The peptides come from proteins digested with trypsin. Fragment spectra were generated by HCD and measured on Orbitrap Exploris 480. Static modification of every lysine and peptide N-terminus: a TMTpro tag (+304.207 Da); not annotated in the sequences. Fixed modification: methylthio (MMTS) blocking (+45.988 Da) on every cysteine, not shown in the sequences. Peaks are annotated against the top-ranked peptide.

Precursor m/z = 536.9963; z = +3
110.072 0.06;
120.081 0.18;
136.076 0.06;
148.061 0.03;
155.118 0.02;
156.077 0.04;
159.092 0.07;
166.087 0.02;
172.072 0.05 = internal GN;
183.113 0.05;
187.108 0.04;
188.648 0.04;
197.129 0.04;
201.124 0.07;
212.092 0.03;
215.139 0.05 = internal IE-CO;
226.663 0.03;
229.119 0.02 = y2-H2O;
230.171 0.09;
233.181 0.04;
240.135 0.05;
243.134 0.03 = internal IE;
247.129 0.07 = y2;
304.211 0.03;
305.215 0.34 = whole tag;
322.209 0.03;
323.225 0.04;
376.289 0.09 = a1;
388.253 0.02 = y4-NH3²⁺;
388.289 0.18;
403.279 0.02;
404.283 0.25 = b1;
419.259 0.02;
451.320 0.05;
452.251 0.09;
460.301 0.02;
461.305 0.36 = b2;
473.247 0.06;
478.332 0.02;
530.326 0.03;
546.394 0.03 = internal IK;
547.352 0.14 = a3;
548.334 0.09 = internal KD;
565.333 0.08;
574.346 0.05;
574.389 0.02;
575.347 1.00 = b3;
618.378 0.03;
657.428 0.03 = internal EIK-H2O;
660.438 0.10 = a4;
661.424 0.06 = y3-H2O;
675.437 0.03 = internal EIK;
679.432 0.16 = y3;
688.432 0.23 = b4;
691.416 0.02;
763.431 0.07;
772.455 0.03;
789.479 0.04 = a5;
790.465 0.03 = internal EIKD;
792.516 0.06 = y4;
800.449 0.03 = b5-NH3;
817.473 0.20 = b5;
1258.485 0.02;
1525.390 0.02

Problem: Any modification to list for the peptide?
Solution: None.

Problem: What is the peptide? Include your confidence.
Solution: VGNIEIKDL (very strong)

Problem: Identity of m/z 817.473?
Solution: The m/z 817.473 peak is b5, meaning the first 5 residues (VGNIE), charge 1+.

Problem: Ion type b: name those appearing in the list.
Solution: b1, b2, b3, b4 and b5.

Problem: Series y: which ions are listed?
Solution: y2, y3 and y4.